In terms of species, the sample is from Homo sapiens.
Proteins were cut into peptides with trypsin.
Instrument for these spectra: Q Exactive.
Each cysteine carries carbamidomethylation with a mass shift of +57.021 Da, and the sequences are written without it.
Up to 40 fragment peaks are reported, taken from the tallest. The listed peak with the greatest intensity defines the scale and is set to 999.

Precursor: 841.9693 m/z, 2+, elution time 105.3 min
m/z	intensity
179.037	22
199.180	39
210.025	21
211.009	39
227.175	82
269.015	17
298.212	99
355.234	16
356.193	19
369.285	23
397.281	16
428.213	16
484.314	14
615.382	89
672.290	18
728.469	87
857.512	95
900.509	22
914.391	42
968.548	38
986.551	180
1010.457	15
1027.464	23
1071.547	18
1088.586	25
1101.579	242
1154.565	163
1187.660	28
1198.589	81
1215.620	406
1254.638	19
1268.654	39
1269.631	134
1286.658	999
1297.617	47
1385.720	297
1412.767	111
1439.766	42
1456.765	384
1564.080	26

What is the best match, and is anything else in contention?
LLAVANDEELNQLLK (0.99)

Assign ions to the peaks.
ion	m/z
y5	615.382
y6	728.469
y7	857.512
y8	986.551
y9	1101.579
y10	1215.620
y11	1286.658
y12	1385.720
y13	1456.765
b2	227.175
b3	298.212
b4	397.281
y4-NH3	484.314
y8-H2O	968.548
y10-NH3	1198.589
y11-H2O	1268.654
y11-NH3	1269.631
a2	199.180
a4	369.285
QLL internal	355.234
LNQ internal	356.193

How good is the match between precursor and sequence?
theoretical_mz=841.9698; error=-0.6 ppm.

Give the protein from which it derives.
Core histone macro-H2A.2 (MACROH2A2, Q9P0M6), residues 82 to 96; it is shared, with other genes numbering 1.

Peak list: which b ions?
b2, b3 and b4.